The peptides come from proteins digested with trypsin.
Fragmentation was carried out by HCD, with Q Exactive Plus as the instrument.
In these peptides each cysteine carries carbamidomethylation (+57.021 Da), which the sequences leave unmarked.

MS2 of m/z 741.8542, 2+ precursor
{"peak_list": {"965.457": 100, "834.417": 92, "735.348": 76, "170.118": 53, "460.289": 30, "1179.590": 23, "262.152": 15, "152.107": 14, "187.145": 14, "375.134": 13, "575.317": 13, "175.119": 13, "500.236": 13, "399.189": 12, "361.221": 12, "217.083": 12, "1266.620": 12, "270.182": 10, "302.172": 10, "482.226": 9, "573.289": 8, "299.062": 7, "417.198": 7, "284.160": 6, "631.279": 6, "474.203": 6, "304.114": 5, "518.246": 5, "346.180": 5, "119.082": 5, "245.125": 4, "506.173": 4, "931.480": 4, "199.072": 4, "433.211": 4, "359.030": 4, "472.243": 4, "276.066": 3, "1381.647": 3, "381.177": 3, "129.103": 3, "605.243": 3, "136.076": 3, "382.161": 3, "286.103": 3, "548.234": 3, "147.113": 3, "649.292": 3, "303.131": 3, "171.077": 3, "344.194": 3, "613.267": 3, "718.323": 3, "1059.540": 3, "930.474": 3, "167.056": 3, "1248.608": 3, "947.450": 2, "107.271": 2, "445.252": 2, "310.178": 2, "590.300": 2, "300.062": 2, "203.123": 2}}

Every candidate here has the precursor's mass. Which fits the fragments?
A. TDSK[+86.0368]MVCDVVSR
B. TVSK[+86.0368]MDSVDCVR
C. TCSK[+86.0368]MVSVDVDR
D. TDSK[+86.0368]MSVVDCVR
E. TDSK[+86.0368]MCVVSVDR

Answer: A
A count of matched b and y ions gives 16 for A, 3 for B, 2 for C, 11 for D and 12 for E.

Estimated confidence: 90%
Labelled peaks:
- 175.119: y1
- 262.152: y2
- 361.221: y3
- 460.289: y4
- 575.317: y5
- 735.348: y6
- 834.417: y7
- 965.457: y8
- 1179.590: y9
- 590.300: y9++
- 1266.620: y10
- 1381.647: y11
- 217.083: b2
- 304.114: b3
- 518.246: b4
- 649.292: b5
- 245.125: y2-NH3
- 344.194: y3-NH3
- 718.323: y6-NH3
- 947.450: y8-H2O
- 1248.608: y10-H2O
- 199.072: b2-H2O
- 286.103: b3-H2O
- 500.236: b4-H2O
- 631.279: b5-H2O
- 276.066: CD internal
- 284.160: SK[+86.0368]-H2O internal
- 302.172: SK[+86.0368] internal
- 346.180: K[+86.0368]M internal
- 375.134: VCD internal
- 399.189: DSK[+86.0368]-H2O internal
- 417.198: DSK[+86.0368] internal
- 433.211: SK[+86.0368]M internal
- 445.252: K[+86.0368]MV internal
- 474.203: VCDV internal
- 506.173: MVCD internal